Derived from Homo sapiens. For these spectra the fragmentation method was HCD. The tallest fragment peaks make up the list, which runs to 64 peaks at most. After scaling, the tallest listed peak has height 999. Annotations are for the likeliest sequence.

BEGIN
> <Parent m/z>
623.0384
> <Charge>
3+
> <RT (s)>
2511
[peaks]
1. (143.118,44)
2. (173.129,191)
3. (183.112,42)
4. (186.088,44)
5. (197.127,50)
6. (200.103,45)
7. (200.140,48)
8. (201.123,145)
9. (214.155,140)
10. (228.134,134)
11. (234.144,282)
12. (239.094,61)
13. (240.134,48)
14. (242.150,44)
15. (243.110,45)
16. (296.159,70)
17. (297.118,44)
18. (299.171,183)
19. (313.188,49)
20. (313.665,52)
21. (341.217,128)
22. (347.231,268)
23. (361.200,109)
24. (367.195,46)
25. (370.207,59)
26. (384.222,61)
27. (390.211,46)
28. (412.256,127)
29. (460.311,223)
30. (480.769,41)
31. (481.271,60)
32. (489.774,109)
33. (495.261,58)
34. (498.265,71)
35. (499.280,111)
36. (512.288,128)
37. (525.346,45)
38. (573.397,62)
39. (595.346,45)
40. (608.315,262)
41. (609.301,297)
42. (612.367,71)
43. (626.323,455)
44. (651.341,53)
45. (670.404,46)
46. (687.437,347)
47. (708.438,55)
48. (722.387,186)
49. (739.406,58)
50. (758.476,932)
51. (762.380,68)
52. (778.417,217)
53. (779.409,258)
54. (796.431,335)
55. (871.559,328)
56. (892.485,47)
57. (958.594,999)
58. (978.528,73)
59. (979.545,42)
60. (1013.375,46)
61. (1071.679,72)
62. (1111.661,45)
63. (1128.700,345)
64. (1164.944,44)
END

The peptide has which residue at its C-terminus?
Lysine, K.

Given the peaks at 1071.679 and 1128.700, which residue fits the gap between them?
The distance between the peaks is 57.021, which fits the residue mass of glycine (G), 57.021.

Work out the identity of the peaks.
y2 (234.144), y3 (347.231), y4 (460.311), y5 (573.397), y6 (687.437), y7 (758.476), y8 (871.559), y9 (958.594), y10 (1071.679), y11 (1128.700), b2 (242.150), b3 (313.188), b4 (384.222), b5 (512.288), b6 (626.323), b7 (739.406), b8 (796.431), y6-NH3 (670.404), y11-NH3 (1111.661), b3-NH3 (296.159), b4-NH3 (367.195), b5-NH3 (495.261), b6-H2O (608.315), b6-NH3 (609.301), b7-NH3 (722.387), b8-H2O (778.417), b8-NH3 (779.409), b9-NH3 (892.485), b10-H2O (978.528), a2 (214.155), internal IS-CO (173.129), internal IS-H2O (183.112), internal AN (186.088), internal AQ (200.103), internal NL-CO (200.140), internal IS (201.123), internal NL (228.134), internal QN (243.110), internal LAN (299.171), internal NLL (341.217), internal LANL (412.256)

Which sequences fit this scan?
QLAAQNLGISLANLLLSK [0.99]

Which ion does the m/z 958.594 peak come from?
Peak m/z 958.594 -> y9: the last 9 residues (SLANLLLSK), charge 1+.